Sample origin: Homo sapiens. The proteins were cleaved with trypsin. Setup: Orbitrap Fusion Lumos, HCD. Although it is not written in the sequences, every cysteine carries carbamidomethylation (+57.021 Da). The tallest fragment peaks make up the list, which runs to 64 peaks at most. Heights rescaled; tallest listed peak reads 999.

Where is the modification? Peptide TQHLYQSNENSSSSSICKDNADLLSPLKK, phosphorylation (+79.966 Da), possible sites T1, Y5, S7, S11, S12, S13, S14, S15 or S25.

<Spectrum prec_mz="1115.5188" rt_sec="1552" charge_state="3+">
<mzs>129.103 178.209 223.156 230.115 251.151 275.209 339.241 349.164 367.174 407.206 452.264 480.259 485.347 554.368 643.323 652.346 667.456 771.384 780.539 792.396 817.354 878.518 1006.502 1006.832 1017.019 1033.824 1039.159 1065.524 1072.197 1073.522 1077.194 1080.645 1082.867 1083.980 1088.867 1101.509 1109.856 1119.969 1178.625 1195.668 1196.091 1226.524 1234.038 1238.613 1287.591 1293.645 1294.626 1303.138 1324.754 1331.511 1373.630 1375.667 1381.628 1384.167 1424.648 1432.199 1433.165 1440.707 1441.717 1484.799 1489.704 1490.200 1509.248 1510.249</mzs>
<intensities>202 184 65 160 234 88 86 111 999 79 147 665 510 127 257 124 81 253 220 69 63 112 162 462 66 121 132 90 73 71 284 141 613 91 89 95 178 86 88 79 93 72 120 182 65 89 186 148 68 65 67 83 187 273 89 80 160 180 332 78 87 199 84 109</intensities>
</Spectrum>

Site = S25; peptide = TQHLYQSNENSSSSSICKDNADLLS[+79.9663]PLKK. What is seen for y5 at 652.346, y7 at 878.518 and b22²⁺ at 1234.038 fits S25 and does not fit S15. S25 fits y5 at 652.346, y7 at 878.518 and b22²⁺ at 1234.038; the alternative, S14, fails to. S25 fits y5 at 652.346, y7 at 878.518 and b22²⁺ at 1234.038; the alternative, S13, fails to.

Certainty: firm, 99%
Fragment annotation:
y2 275.209
y4 485.347
y5 652.346
y7 878.518
y10 1178.625
y11 1293.645
y19²⁺ 1065.524
y23²⁺ 1287.591
y25²⁺ 1433.165
y26²⁺ 1489.704
y27³⁺ 1039.159
b2 230.115
b3 367.174
b4 480.259
b5 643.323
b6 771.384
b9 1101.509
b19²⁺ 1083.980
b22²⁺ 1234.038
y1-H2O 129.103
y5-H3PO4 554.368
y6-H3PO4 667.456
y7-H3PO4 780.539
y10-H3PO4 1080.645
y11-H3PO4 1195.668
y23-H3PO4²⁺ 1238.613
y25-H3PO4²⁺ 1384.167
y25-NH3²⁺ 1424.648
y26-H3PO4²⁺ 1440.707
y27-H3PO4²⁺ 1509.248
b3-H2O 349.164
b15-NH3²⁺ 817.354
b25-H3PO4²⁺ 1381.628
a4 452.264
prec-H3PO4³⁺ 1082.867
prec-NH3³⁺ 1109.856
internal-HL-CO 223.156
internal-HL 251.151
internal-PLK 339.241
y26²⁺+i 1490.200